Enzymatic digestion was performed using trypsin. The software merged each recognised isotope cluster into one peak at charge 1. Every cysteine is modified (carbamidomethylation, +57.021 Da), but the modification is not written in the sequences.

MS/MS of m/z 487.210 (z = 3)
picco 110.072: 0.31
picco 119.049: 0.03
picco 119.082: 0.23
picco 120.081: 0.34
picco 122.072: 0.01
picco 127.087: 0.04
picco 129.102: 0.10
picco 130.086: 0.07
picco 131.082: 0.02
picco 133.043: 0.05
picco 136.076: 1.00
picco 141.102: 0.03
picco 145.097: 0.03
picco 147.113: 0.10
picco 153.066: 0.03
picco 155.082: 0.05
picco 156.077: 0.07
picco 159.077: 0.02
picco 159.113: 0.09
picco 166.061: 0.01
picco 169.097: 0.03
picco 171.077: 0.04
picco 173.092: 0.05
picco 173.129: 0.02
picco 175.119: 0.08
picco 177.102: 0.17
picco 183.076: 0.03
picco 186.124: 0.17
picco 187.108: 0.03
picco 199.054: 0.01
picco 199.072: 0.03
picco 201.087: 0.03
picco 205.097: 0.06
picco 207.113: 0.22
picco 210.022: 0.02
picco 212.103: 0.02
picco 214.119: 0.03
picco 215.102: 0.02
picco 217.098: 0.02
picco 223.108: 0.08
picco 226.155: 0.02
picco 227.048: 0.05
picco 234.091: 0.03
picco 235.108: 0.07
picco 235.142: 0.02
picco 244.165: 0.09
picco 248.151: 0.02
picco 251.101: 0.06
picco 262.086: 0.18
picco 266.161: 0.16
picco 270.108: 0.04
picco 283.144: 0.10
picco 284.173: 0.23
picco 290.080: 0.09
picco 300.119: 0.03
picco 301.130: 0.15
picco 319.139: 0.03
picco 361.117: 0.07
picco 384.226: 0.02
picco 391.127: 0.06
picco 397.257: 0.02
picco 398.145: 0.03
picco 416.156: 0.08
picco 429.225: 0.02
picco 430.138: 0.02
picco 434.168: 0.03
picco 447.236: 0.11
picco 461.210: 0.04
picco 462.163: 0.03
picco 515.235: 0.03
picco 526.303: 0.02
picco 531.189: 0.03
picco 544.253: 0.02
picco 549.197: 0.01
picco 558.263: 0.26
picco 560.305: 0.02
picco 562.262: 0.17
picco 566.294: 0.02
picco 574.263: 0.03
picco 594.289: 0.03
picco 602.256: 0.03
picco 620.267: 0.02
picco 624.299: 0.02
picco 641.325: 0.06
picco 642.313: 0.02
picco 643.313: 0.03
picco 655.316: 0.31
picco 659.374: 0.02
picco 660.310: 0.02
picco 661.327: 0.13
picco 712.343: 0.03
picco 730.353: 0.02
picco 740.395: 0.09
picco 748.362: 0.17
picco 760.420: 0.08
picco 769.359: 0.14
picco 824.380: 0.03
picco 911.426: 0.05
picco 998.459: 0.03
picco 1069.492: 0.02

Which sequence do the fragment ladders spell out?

The 3+ precursor at m/z 487.210 corresponds to a neutral mass of 1458.608 Da.

Here is the y series, read from the C-terminus and starting from water plus a proton (19.018):
y1 147.113: +128.095 = K
y2 284.173: +137.060 = H
y3 447.236: +163.063 = Y
y4 562.262: +115.026 = D
y5 661.327: +99.065 = V
y6 748.362: +87.035 = S
y7 911.426: +163.064 = Y
y8 998.459: +87.033 = S
y9 1069.492: +71.033 = A
Mass difference, last y ion to MH+: 390.12 = a gap (residues unknown)

Stepping through the b ions from the N-terminus, beginning from a proton (1.007):
b2 262.086: +261.079 = maybe C(+57.02) + T, or M(+15.99) + N; order not shown
b3 391.127: +129.041 = E
b4 462.163: +71.036 = A
b5 549.197: +87.034 = S

Sequence with mass gaps: <261.079>EASYSVDYHK.

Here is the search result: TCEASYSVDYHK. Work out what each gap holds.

TC(+57.02) accounts for the 261.079 gap (calc. 261.078).
Total: 1458.609 Da calculated, 1458.608 Da from the precursor.

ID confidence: 99%
Peak annotations:
m/z 110.072: imm H
m/z 129.102: y1-18
m/z 130.086: y1-17
m/z 133.043: imm C(cam)
m/z 136.076: imm Y
m/z 147.113: y1
m/z 234.091: a2
m/z 262.086: b2
m/z 266.161: y2-18
m/z 284.173: y2
m/z 361.117: internal CEA
m/z 391.127: b3
m/z 416.156: internal DYH
m/z 429.225: y3-18
m/z 434.168: a4
m/z 447.236: y3
m/z 462.163: b4
m/z 531.189: b5-18
m/z 544.253: y4-18
m/z 549.197: b5
m/z 562.262: y4
m/z 661.327: y5
m/z 730.353: y6-18
m/z 748.362: y6
m/z 911.426: y7
m/z 998.459: y8
m/z 1069.492: y9